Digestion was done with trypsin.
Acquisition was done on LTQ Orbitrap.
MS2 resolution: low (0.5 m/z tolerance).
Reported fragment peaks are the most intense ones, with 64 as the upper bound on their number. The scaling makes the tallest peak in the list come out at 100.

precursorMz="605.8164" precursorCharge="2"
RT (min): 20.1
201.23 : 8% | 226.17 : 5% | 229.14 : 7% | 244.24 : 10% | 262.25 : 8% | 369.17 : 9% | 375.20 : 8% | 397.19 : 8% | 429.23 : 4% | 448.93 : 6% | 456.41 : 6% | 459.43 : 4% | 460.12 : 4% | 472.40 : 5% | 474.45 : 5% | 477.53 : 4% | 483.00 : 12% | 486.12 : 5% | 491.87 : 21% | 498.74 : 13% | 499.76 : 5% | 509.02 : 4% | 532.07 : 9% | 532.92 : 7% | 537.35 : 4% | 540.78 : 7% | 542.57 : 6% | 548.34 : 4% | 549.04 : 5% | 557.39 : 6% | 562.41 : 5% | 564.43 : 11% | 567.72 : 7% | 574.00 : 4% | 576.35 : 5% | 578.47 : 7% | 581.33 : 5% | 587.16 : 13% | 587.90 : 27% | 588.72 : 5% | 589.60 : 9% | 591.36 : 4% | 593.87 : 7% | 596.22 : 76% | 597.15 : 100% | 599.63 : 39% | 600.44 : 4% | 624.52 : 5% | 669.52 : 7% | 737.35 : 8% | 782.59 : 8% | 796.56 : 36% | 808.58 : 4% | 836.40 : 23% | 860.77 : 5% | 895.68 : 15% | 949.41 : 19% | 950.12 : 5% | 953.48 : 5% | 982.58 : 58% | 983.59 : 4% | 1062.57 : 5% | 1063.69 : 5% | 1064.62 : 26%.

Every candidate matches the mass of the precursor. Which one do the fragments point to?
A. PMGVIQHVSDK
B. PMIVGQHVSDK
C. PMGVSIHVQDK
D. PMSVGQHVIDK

Best fit: D
The number of matched b and y ions is 9 for A, 9 for B, 9 for C and 17 for D.

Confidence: 99%
Peak annotations: a2+ 201.23, b2+ 229.14, y2-H2O+ 244.24, y2+ 262.25, b7++ 369.17, y3+ 375.20, b4-H2O+ 397.19, y4-H2O+ 456.41, b5+ 472.40, y4+ 474.45, y9-H2O++ 483.00, y9++ 491.87, y10++ 557.39, precursor-H2O++ 597.15, b7+ 737.35, y7+ 796.56, b8+ 836.40, y8+ 895.68, b9+ 949.41, y9+ 982.58, y9+ 13C 983.59, b10+ 1064.62